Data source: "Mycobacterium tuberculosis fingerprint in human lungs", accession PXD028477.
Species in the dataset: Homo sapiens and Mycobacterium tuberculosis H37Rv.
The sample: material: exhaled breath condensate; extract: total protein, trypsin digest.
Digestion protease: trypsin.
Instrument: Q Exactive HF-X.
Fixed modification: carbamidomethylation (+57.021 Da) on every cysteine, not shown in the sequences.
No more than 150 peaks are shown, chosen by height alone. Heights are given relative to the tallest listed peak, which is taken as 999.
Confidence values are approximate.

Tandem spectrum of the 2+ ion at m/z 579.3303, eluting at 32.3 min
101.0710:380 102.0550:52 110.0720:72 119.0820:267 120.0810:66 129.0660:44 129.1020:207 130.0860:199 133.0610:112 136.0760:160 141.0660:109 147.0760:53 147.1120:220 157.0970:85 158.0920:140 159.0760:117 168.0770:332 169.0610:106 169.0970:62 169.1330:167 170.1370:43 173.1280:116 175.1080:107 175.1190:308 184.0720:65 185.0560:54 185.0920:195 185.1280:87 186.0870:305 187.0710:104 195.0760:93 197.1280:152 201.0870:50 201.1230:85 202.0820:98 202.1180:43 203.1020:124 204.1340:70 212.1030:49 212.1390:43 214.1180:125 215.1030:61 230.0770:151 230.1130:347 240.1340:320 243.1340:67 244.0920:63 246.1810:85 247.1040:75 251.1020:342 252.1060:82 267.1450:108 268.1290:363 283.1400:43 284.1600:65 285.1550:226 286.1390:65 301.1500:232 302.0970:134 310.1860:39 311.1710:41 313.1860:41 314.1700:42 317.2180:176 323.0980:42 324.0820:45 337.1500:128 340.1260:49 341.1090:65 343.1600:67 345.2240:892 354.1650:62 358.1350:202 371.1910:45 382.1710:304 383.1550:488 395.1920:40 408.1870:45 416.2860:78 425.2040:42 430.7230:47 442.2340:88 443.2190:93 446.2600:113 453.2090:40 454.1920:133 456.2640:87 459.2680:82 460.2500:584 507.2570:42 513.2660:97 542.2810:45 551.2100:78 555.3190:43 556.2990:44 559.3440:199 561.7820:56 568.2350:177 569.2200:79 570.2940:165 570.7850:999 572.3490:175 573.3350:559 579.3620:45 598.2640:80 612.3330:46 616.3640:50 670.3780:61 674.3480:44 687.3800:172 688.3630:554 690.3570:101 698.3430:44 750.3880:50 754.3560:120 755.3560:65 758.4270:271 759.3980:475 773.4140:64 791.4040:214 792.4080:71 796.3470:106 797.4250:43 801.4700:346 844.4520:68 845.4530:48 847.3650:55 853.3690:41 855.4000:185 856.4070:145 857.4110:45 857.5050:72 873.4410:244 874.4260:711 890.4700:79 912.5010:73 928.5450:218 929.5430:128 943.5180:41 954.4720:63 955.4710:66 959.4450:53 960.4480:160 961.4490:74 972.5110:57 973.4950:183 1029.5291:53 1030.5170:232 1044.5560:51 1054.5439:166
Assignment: TQAVAAAEVLGK
ID confidence: 90%
Modified residues: none
Molecular formula: C50H88N14O17
Calculated monoisotopic mass: 1156.6452 Da
Protein match: Glucosyl-3-phosphoglycerate phosphatase (gpgP, P9WIC7)
Protein positions: 36-47
Taxon: Mycobacterium tuberculosis
Measured neutral mass: 1156.646 Da
Order not fixed by the main ion series: T1-Q2, V4-A6, A7-E8
Assigned peaks: 147.1120: y1+ | 204.1340: y2+ | 317.2180: y3+ | 416.2860: y4+ | 616.3640: y6+ | 857.5050: y9+ | 928.5450: y10+ | 230.1130: b2+ | 301.1500: b3+ | 129.1020: y1-H2O+ | 130.0860: y1-NH3+ | 670.3780: y7-NH3+ | 456.2640: y10-NH3++ | 212.1030: b2-H2O+ | 283.1400: b3-H2O+ | 202.1180: a2+ | 101.0710: immonium Q | 102.0550: immonium E | 929.5430: y10+ M+1
Probable co-eluting peptide: QGVDADINGLR/2 at m/z 579.30, with 175.1190: y1+ | 186.0870: b2+ | 285.1550: b3+ | 345.2240: y3+ | 459.2680: y4+ | 572.3490: y5+ | 687.3800: y6+ | 873.4410: y8+ | 972.5110: y9+ | 1029.5291: y10+